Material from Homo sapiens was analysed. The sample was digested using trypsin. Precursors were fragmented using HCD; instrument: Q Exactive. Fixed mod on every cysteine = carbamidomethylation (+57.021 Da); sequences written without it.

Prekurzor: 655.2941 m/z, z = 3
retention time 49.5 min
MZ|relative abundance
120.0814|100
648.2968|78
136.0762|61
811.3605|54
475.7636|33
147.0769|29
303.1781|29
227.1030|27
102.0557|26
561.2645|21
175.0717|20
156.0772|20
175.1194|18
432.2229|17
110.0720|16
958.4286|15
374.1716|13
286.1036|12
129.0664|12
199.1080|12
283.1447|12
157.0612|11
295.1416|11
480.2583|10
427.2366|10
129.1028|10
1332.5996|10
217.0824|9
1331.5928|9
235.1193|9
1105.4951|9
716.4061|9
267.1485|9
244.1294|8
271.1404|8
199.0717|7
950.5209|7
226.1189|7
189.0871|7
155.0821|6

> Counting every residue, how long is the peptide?
15 residues in total.

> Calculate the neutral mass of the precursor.
By the relation M = (m/z − 1.00728) × 3, M is 1962.860 Da.

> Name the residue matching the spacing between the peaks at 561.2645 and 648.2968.
The distance between the peaks is 87.0323, which fits the residue mass of serine (S), 87.0320.

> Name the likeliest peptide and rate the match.
SSESK[+114.0429]PEFFYSEEQR, probability 0.99

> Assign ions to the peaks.
- immonium E, 102.0557
- immonium F, 120.0814
- immonium Y, 136.0762
- a2, 147.0769
- b2-H2O, 157.0612
- b2, 175.0717
- y1, 175.1194
- int SE-CO, 189.0871
- int SE-H2O, 199.0717
- int PE-CO, 199.1080
- int SE, 217.0824
- int PE, 227.1030
- b3-H2O, 286.1036
- y2, 303.1781
- int PEF, 374.1716
- y3, 432.2229
- y4, 561.2645
- y5, 648.2968
- y6, 811.3605
- y7, 958.4286
- y8, 1105.4951
- y10, 1331.5928
- y10 M+1, 1332.5996

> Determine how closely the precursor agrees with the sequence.
m/z calculated: 655.2938. Resulting error: +0.5 ppm.

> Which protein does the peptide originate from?
Protein FAM83G (FAM83G, A6ND36), residues 18 to 32.

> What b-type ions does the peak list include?
b2.